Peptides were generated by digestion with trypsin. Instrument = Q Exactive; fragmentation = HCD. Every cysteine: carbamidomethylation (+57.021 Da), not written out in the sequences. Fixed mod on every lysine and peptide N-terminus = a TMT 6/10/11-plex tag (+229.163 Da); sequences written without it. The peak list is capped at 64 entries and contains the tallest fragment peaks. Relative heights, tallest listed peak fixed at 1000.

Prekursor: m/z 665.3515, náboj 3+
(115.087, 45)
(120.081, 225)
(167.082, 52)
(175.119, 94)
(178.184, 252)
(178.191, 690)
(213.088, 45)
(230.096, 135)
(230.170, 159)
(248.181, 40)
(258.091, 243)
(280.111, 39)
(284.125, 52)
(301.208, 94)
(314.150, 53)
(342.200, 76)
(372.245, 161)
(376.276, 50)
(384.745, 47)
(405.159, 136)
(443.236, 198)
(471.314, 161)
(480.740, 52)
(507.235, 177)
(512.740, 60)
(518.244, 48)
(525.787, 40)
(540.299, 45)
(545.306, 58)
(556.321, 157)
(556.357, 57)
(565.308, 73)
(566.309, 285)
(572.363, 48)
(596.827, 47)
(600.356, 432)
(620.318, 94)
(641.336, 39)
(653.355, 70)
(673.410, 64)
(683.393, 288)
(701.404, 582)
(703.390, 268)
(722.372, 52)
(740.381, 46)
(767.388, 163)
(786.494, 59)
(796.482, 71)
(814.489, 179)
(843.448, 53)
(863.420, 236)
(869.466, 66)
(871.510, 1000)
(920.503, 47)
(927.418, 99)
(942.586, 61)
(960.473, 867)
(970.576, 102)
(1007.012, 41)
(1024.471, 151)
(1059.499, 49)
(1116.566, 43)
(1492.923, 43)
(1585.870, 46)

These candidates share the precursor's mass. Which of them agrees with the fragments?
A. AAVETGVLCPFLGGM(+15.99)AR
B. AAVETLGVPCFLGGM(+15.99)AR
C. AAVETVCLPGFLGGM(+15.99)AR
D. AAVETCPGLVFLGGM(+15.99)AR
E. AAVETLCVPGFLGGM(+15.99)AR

Answer: B
The matched b and y ions number 12 for A, 15 for B, 9 for C, 9 for D and 10 for E.

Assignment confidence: 99%
Fragment ions:
120.081	immonium F
175.119	y1+
230.096	int PC-CO
230.170	tag ion
258.091	int PC
301.208	b1+
372.245	b2+
405.159	int PCF
443.236	y5-CH4SO+
471.314	b3+
480.740	y9-CH4SO++
507.235	y5+
512.740	y9++
518.244	int PCFL
556.321	y6-CH4SO+
572.363	a4+
600.356	b4+
620.318	y6+
673.410	a5+
683.393	b5-H2O+
701.404	b5+
703.390	y7-CH4SO+
767.388	y7+
786.494	a6+
796.482	b6-H2O+
814.489	b6+
863.420	y8-CH4SO+
871.510	b7+
927.418	y8+
942.586	a8+
960.473	y9-CH4SO+
970.576	b8+
1024.471	y9+
1116.566	y11-CH4SO+